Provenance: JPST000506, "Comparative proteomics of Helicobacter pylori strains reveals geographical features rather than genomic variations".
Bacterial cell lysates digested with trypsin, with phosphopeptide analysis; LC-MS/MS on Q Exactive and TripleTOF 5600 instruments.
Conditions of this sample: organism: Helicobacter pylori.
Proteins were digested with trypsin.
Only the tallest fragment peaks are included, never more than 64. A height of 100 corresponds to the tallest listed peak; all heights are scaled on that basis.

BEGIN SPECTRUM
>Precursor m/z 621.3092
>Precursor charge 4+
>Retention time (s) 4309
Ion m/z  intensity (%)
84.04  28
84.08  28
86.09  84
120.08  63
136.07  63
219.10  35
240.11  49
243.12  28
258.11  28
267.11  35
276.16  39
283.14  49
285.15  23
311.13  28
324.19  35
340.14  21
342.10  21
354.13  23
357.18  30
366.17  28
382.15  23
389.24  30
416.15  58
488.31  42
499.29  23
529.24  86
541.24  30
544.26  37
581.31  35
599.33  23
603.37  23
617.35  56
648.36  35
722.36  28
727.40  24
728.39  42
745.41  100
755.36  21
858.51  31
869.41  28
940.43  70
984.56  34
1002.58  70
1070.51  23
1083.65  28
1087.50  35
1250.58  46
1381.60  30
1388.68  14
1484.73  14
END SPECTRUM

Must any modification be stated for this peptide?
No reportable modification.

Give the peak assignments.
- y2, 276.16
- y3, 389.24
- y4, 488.31
- y5, 617.35
- y6, 745.41
- y7, 858.51
- y9, 1002.58
- b3, 416.15
- b4, 529.24
- b6, 755.36
- b7, 869.41
- b8, 940.43
- b9, 1087.50
- b9²⁺, 544.26
- b10, 1250.58
- b11, 1381.60
- y5-H2O, 599.33
- y6-H2O, 727.40
- y6-NH3, 728.39
- y9-H2O, 984.56
- y10-H2O, 1083.65
- QEV internal, 357.18

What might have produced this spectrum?
YDHIPENAFYMVGSIQEVLEK (secure, 99%)

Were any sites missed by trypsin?
Count: 0.